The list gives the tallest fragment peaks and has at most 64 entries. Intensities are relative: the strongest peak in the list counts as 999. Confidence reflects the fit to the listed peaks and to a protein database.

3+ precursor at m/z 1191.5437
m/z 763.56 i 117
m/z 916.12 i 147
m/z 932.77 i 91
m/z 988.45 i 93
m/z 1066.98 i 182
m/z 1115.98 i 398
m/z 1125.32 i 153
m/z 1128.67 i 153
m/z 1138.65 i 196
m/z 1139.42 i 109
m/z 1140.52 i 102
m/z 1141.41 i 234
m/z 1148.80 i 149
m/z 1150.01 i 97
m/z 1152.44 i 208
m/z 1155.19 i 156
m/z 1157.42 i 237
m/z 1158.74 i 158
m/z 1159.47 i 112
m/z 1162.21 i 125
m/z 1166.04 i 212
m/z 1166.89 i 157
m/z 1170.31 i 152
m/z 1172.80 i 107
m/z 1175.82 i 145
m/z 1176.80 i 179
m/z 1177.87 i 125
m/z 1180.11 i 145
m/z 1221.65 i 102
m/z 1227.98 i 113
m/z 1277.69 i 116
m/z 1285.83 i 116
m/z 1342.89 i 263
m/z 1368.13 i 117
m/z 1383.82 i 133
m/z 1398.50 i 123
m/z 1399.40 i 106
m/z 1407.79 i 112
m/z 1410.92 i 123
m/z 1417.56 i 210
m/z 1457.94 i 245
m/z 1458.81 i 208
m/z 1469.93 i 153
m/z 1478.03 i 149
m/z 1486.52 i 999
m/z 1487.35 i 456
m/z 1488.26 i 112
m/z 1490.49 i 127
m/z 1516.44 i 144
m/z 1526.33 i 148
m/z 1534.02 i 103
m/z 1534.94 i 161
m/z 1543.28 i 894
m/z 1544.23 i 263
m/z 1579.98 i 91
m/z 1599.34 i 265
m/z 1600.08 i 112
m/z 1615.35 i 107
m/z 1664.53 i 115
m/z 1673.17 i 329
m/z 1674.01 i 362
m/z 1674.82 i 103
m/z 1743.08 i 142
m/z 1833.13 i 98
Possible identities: no peptide assigned

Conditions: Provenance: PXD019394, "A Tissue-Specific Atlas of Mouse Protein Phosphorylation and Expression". Derived from Mus musculus. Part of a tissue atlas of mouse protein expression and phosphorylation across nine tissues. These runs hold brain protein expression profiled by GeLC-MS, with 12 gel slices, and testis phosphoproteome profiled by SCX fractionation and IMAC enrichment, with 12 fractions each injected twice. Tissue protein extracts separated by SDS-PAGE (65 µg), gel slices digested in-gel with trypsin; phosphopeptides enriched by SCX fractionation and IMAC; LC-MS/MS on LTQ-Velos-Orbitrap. Experimental condition: run type: fraction series; material: brain; extract: whole proteome, in-gel tryptic digest; fraction: 4. Protease for the digest: trypsin. Dissociation method: CID. The fragment scans are low resolution (about ±0.5 m/z).